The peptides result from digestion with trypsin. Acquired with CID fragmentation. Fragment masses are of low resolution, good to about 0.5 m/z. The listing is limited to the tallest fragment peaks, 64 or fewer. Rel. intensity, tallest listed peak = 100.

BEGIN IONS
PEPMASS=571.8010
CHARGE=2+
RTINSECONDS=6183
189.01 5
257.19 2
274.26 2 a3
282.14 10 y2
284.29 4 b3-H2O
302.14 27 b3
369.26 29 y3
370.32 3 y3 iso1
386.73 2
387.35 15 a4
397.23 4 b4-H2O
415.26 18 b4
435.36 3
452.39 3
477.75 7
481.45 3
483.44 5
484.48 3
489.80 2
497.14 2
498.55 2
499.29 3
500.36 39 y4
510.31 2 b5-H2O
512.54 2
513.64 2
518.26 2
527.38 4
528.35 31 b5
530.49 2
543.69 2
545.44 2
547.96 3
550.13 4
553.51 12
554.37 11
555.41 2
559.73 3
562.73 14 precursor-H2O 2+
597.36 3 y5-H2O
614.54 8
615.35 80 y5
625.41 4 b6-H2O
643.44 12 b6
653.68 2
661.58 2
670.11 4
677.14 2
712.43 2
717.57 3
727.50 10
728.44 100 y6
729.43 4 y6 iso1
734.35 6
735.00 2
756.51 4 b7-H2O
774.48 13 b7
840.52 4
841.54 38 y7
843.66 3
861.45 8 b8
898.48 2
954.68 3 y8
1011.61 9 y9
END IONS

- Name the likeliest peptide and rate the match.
  MGLLLDMSPR[Label:13C(6)15N(4)] - 0.99

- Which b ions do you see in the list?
  b3, b4, b5, b6, b7 and b8.